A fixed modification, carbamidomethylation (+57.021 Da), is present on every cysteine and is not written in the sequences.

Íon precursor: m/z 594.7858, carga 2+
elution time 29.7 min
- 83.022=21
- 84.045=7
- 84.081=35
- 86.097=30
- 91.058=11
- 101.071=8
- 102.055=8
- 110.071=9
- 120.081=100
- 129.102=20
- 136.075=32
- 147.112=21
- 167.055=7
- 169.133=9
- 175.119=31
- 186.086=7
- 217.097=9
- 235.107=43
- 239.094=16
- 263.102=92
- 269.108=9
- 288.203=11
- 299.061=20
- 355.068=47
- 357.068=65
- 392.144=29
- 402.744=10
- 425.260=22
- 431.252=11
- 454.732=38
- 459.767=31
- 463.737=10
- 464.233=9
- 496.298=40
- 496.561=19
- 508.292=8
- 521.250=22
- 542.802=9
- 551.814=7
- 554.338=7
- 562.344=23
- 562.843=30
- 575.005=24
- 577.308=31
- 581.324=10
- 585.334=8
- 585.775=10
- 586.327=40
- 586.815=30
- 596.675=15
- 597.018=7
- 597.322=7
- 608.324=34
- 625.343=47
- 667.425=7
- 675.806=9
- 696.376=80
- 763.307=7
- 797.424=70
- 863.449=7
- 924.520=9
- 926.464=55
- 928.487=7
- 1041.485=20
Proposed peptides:
1) FDETAEAHIR (99%)
Chemical formula: C51H77N15O18 | Precursor error: -0.0 ppm | Matched intensity: 51% | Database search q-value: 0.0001 | Protein: Large ribosomal subunit protein uL1 (rplA, P36236) | Protein's organism: Synechocystis sp. | Neutral mass: 1187.557 Da
Explained peaks:
imm(E-18)	84.045
imm(L/I)	86.097
imm(E)	102.055
imm(H)	110.071
imm(F)	120.081
y1	175.119
a2	235.107
b2	263.102
y2	288.203
b3	392.144
y3	425.260
y8-18(2+)	454.732
y8(2+)	463.737
y4	496.298
y9(2+)	521.250
p-18(2+)	585.775
y5	625.343
y6	696.376
y7	797.424
y8	926.464
y9	1041.485

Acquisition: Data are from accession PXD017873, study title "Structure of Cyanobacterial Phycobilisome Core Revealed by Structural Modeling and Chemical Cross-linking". The sample comes from Synechocystis sp. PCC 6803 substr. GT-S. Recorded for this sample: treatment: BS3 chemical cross-linking. Digestion protease: trypsin. Data acquired on Q Exactive HF.